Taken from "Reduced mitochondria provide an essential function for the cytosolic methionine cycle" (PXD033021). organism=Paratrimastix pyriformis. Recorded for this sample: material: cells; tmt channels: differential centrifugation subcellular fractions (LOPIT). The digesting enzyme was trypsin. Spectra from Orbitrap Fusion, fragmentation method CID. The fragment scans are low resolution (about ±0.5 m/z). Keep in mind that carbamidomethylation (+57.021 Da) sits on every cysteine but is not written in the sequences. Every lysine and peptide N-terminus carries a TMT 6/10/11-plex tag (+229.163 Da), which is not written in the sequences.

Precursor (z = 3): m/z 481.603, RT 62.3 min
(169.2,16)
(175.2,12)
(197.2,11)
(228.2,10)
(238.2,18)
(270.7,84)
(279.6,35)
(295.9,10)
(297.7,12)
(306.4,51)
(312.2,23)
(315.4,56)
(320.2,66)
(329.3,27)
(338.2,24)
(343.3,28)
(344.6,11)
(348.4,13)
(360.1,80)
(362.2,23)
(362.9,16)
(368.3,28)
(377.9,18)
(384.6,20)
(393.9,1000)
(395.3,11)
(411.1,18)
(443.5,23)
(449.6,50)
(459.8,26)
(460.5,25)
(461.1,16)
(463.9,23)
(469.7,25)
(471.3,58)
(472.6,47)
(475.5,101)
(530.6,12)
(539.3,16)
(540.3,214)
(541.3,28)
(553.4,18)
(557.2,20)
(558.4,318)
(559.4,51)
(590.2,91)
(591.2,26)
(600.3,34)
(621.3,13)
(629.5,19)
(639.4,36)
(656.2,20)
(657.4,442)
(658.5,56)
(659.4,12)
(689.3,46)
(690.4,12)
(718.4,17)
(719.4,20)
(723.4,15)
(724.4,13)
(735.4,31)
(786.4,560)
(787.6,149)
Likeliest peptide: IQSVPVDHYR
Confidence in the match: 99%
Modified residues: only the fixed ones; Elemental formula: C62[13C]4H104N17[15N]O18; Share of listed intensity explained: 67%; Backbone bonds with an ion: 7 of 9; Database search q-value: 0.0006; Source protein: Uncharacterized protein (PAPYR_5934, A0ABQ8UGJ8); Observed mass: 1441.787 Da; Order not fixed by the main ion series: D7-H8, Y9-R10
Annotated peaks: y2+ (338.2), b1+ (343.3), y6++ (393.9), b2+ (471.3), b3-H2O+ (540.3), b3+ (558.4), b3+ isotope (559.4), y4+ (590.2), y4+ isotope (591.2), b4-H2O+ (639.4), b4+ (657.4), b4+ isotope (658.5), y5+ (689.3), y5+ isotope (690.4), y6+ (786.4)